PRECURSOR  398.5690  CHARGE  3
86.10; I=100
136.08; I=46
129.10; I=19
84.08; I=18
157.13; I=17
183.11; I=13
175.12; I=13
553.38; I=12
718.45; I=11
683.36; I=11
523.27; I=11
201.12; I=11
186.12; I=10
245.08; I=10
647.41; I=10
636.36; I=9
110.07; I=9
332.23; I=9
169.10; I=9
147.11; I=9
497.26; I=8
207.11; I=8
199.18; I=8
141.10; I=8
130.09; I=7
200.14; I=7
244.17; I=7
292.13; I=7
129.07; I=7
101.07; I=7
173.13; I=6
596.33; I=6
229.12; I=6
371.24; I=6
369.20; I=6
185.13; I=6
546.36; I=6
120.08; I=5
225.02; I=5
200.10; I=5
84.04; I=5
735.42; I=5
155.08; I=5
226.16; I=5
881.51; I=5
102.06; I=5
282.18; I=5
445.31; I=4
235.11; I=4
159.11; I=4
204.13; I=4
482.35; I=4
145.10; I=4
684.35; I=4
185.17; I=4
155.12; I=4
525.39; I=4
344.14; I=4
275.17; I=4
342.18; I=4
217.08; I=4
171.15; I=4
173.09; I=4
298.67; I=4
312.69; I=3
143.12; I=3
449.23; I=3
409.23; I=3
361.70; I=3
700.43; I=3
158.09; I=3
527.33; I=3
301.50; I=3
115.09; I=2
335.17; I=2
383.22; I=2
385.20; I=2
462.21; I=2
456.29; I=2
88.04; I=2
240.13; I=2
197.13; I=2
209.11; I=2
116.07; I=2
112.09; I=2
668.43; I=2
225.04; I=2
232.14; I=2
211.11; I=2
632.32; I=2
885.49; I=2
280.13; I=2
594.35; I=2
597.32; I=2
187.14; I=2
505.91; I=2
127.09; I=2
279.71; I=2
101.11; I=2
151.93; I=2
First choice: LAGAYATTLK(cam)K
Reliability: moderate
Other candidates: -
Observed mass: 1192.685 Da
Annotated peaks:
- y1, 147.11
- y2, 332.23
- y3, 445.31
- y4, 546.36
- y5, 647.41
- y6, 718.45
- y7, 881.51
- b2, 185.13
- y1-H2O, 129.10
- y1-NH3, 130.09
- y6-H2O, 700.43
- a2, 157.13
- int AGA, 200.10
- int GAY, 292.13
- immonium K-NH3, 84.08
- immonium L/I, 86.10
- immonium K, 101.11
- immonium Y, 136.08

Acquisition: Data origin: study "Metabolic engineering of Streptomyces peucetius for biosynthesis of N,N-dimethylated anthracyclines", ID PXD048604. The sample was sourced from Streptomyces peucetius subsp. caesius. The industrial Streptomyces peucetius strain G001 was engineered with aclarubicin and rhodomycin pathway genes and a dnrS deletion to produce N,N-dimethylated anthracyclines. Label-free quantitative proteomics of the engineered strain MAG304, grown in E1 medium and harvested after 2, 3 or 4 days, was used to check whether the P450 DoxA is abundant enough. The peptides come from proteins digested with trypsin. Data were collected with HCD fragmentation on Q Exactive HF.